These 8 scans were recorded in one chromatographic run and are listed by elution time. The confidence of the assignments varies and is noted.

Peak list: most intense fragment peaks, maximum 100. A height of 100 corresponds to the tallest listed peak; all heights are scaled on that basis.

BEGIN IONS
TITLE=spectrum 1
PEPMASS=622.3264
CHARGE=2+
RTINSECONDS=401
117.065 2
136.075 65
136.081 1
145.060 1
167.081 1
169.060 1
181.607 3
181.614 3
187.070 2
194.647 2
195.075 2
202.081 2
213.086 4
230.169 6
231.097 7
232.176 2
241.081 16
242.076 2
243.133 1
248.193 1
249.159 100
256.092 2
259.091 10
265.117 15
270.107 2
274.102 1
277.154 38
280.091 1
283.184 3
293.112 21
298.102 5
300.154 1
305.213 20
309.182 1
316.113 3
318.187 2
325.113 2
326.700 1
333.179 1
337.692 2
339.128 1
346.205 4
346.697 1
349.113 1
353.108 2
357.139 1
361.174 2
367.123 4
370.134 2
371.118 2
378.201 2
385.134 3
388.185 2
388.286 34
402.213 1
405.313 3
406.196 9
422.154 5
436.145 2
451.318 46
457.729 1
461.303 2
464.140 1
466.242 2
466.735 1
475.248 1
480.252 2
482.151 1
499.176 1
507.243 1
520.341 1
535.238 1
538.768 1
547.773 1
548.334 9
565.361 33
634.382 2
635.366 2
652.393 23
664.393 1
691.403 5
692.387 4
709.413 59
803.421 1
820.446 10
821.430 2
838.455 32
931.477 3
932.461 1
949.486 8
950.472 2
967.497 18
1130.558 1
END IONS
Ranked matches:
1. LYEEGSNK[TMTpro] - 0.99
Assigned peaks: 117.065: internal GS-CO; 136.075: imm Y; 145.060: internal GS; 169.060: internal EG-H2O; 187.070: internal EG; 202.081: internal SN; 231.097: internal EE-CO; 241.081: internal EE-H2O; 249.159: a2; 256.092: internal EGS-H2O; 259.091: internal EE; 265.117: internal YE-CO; 274.102: internal EGS; 277.154: b2; 293.112: internal YE; 298.102: internal EEG-H2O; 305.213: tag ion; 316.113: internal EEG; 346.205: y4-H2O^2; 346.697: y4-NH3^2; 378.201: a3; 388.185: b3-H2O; 406.196: b3; 422.154: internal YEE; 451.318: y1; 475.248: y6-H2O^2; 507.243: a4; 535.238: b4; 548.334: y2-NH3; 565.361: y2; 634.382: y3-H2O; 635.366: y3-NH3; 652.393: y3; 691.403: y4-H2O; 692.387: y4-NH3; 709.413: y4; 820.446: y5-H2O; 821.430: y5-NH3; 838.455: y5; 949.486: y6-H2O; 950.472: y6-NH3; 967.497: y6; 1130.558: y7

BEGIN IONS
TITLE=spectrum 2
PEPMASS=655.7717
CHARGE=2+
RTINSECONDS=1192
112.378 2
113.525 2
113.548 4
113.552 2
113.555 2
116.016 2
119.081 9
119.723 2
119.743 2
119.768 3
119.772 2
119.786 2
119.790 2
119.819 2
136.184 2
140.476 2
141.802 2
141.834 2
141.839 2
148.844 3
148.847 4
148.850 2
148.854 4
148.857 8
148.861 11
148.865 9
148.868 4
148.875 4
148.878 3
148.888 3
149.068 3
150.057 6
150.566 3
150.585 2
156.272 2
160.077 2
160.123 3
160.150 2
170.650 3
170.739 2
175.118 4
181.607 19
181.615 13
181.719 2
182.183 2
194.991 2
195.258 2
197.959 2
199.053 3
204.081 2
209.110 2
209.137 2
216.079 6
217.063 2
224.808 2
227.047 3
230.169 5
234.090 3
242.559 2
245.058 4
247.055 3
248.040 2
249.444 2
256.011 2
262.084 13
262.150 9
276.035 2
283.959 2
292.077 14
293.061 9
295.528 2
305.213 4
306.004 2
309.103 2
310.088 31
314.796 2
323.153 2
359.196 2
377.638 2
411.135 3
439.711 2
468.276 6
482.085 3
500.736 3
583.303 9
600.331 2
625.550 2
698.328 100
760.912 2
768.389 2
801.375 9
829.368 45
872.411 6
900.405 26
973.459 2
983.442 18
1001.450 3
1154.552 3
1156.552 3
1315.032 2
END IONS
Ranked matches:
1. [TMTpro]-YDDMATC[Carbamidomethyl]M - 0.99
Assigned peaks: 150.057: y1; 234.090: internal TC[Carbamidomethyl]-CO; 262.084: internal TC[Carbamidomethyl]; 292.077: y2-H2O; 305.213: tag ion; 310.088: y2; 411.135: y3; 468.276: b1; 583.303: b2; 698.328: b3; 801.375: a4; 829.368: b4; 872.411: a5; 900.405: b5; 973.459: a6; 983.442: b6-H2O; 1001.450: b6

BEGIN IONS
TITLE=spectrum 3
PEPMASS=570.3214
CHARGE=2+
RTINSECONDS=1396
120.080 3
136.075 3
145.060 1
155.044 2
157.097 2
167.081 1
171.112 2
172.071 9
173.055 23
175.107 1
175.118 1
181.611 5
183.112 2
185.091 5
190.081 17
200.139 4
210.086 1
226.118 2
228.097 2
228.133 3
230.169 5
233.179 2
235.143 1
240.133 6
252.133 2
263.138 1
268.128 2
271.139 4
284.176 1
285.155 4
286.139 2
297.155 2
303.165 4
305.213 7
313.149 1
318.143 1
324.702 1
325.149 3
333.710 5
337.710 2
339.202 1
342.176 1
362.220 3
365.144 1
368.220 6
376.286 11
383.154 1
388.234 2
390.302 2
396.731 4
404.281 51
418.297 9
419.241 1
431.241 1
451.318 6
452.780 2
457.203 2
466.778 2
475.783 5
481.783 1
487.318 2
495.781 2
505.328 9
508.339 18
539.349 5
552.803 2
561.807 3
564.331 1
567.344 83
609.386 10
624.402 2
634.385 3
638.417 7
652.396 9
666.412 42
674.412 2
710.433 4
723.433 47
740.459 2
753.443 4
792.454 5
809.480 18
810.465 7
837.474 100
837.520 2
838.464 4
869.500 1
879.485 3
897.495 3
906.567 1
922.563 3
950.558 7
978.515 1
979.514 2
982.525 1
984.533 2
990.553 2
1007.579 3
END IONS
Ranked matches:
1. [TMTpro]-VYVGNLGN - 0.99
Assigned peaks: 136.075: imm Y; 157.097: internal VG; 171.112: internal LG; 172.071: y2-H2O; 173.055: y2-NH3; 190.081: y2; 200.139: internal NL-CO; 228.133: internal NL; 235.143: internal YV-CO; 263.138: internal YV; 271.139: internal VGN; 285.155: y3-H2O; 286.139: y3-NH3; 303.165: y3; 305.213: tag ion; 342.176: internal GNLG; 376.286: a1; 404.281: b1; 457.203: y5-NH3; 539.349: a2; 561.807: precursor-NH3^2; 567.344: b2; 638.417: a3; 666.412: b3; 723.433: b4; 809.480: a5; 837.474: b5; 922.563: a6; 950.558: b6; 990.553: b7-NH3; 1007.579: b7

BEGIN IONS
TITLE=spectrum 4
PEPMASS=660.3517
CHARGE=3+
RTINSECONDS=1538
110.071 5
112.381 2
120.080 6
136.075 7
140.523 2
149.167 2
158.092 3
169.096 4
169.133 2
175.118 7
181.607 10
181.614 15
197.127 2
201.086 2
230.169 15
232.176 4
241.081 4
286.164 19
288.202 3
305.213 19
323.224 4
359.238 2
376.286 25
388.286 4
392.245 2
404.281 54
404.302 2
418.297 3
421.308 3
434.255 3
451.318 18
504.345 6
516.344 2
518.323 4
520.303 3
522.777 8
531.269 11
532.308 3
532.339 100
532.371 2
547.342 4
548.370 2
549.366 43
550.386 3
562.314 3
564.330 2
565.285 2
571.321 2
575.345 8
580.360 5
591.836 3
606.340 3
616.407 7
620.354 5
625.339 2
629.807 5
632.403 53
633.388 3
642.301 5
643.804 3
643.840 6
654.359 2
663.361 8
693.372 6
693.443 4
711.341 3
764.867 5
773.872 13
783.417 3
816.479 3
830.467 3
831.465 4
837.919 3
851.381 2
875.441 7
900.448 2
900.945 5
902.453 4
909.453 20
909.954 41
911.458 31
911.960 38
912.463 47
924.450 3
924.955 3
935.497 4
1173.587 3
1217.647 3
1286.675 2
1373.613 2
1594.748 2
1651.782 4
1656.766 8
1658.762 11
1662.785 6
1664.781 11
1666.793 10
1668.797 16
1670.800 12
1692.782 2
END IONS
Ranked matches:
1. [TMTpro]-STAELEAEELEK[TMTpro] + a sodium ion in place of a proton (+21.982 Da) (site open) - 0.40
Assigned peaks: 305.213: tag ion; 392.245: b1; 451.318: y1; 522.777: y6^2; 564.330: b3; 580.360: y2; 643.840: y8^2; 693.372: b4; 693.443: y3; 935.497: b6; 1173.587: y7; 1286.675: y8

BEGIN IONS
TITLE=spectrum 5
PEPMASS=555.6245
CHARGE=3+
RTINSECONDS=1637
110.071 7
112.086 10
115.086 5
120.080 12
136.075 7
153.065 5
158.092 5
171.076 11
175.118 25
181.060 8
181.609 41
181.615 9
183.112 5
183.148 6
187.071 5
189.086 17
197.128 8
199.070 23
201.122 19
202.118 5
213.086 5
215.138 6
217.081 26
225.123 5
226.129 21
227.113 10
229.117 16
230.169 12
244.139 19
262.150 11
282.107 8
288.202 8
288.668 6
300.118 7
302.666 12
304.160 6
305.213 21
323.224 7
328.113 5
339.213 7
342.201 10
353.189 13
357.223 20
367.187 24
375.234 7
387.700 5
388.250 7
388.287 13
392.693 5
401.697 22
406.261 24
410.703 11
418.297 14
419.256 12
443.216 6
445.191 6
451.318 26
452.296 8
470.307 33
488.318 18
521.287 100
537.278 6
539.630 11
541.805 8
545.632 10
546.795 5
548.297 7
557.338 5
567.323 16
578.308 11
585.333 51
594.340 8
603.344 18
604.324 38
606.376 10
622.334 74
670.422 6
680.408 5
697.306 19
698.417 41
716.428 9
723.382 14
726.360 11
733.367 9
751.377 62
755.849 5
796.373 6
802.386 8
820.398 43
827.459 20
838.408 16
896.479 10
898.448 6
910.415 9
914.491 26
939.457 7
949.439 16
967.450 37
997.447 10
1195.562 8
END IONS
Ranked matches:
1. [TMTpro]-TDTESELDLIS[Dehydrated]R - 0.90
Assigned peaks: 112.086: imm R-NH3; 158.092: y1-NH3; 175.118: y1; 183.112: internal IS[Dehydrated]; 189.086: internal DT-CO; 199.070: internal DT-H2O; 201.122: internal LD-CO; 217.081: internal DT; 226.129: y2-H2O; 227.113: y2-NH3; 229.117: internal LD; 244.139: y2; 305.213: tag ion; 339.213: y3-H2O; 342.201: internal LDL; 357.223: y3; 406.261: b1; 445.191: internal SELD; 452.296: y4-H2O; 470.307: y4; 521.287: b2; 567.323: y5-H2O; 585.333: y5; 594.340: a3; 604.324: b3-H2O; 622.334: b3; 680.408: y6-H2O; 698.417: y6; 723.382: a4; 733.367: b4-H2O; 751.377: b4; 820.398: b5-H2O; 827.459: y7; 838.408: b5; 896.479: y8-H2O; 914.491: y8; 939.457: a6; 949.439: b6-H2O; 967.450: b6; 1195.562: b8

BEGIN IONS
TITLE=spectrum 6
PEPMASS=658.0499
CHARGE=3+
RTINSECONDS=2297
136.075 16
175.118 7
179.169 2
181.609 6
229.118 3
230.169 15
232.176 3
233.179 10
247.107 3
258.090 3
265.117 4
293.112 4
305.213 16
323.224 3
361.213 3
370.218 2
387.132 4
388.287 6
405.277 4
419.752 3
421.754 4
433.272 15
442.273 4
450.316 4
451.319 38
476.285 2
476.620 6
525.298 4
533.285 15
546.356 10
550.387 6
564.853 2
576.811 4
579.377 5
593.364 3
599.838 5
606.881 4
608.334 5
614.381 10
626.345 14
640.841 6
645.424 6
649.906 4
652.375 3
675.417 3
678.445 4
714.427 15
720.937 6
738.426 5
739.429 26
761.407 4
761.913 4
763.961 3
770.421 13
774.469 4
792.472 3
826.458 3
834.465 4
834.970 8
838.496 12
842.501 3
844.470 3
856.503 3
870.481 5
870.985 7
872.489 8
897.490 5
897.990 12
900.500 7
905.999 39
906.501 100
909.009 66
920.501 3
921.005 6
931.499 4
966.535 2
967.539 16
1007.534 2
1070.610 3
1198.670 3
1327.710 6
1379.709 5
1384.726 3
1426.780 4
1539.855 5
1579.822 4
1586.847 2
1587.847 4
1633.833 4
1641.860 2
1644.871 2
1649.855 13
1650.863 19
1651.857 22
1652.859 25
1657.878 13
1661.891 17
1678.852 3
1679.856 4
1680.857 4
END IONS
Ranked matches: not identified

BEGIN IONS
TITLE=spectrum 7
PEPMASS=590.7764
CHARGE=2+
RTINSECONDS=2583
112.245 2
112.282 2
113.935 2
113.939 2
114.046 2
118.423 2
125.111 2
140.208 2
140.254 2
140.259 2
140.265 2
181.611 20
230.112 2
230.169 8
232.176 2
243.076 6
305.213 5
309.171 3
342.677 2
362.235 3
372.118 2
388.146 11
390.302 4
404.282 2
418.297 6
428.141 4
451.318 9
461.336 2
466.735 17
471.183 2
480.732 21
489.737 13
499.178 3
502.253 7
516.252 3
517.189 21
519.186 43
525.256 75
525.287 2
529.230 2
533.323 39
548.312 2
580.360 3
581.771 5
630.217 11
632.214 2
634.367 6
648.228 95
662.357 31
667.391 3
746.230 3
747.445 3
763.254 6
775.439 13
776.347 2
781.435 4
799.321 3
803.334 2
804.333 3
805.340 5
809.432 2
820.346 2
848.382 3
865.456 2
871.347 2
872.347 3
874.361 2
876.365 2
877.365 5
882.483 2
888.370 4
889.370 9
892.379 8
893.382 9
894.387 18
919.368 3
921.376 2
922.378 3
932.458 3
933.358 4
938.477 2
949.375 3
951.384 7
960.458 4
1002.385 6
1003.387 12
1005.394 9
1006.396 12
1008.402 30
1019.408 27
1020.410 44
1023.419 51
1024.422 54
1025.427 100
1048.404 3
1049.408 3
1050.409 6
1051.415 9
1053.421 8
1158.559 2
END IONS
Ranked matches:
1. [TMTpro]-IDEFEAM with a sodium ion in place of a proton (+21.982 Da); the site is not settled - 0.90
Assigned peaks: 305.213: tag ion; 372.118: y3; 390.302: a1; 418.297: b1; 428.141: internal EFE[Cation:Na]; 499.178: internal EFE[Cation:Na]A; 519.186: y4; 533.323: b2; 581.771: precursor-H2O^2; 630.217: y5-H2O; 634.367: a3; 648.228: y5; 763.254: y6; 781.435: a4; 809.432: b4; 932.458: a5; 960.458: b5

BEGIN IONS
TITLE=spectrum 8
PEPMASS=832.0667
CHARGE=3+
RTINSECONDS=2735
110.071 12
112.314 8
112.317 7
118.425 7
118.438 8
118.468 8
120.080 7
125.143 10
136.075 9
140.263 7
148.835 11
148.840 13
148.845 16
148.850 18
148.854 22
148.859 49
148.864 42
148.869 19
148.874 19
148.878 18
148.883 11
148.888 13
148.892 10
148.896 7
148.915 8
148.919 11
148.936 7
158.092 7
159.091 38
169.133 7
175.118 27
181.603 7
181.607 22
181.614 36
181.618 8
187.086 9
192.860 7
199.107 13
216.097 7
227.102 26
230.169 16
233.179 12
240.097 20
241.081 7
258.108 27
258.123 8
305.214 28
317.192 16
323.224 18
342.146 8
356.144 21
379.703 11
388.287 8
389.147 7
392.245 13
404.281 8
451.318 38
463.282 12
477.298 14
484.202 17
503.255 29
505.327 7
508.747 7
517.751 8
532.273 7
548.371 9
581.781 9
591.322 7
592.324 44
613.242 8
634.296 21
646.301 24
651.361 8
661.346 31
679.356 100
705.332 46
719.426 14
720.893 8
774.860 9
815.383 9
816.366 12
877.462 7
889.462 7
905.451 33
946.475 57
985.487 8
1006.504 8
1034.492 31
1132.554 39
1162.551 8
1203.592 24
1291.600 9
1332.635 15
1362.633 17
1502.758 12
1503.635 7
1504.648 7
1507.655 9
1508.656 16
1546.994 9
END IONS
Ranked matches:
1. [TMTpro]-SAESPEEQEAWIQAMGEAAR - 0.99
Assigned peaks: 158.092: y1-NH3; 159.091: imm W; 175.118: y1; 240.097: internal GEA-H2O; 258.108: internal GEA; 305.214: tag ion; 317.192: y3; 356.144: internal PEE; 389.147: internal AMGE; 392.245: b1; 463.282: b2; 484.202: internal PEEQ; 503.255: y5; 592.324: b3; 613.242: internal PEEQE; 634.296: y6; 651.361: a4; 661.346: b4-H2O; 679.356: b4; 705.332: y7; 815.383: y8-H2O; 816.366: y8-NH3; 877.462: a6; 905.451: b6; 946.475: y9; 1006.504: a7; 1034.492: b7; 1132.554: y10; 1162.551: b8; 1203.592: y11; 1291.600: b9; 1332.635: y12; 1362.633: b10

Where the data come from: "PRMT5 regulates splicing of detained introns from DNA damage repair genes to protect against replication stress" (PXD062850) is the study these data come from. The sample comes from Homo sapiens. The sample: material: Merkel cell carcinoma cells. enzyme=trypsin. Mass spectrometer Orbitrap Eclipse, fragmentation HCD.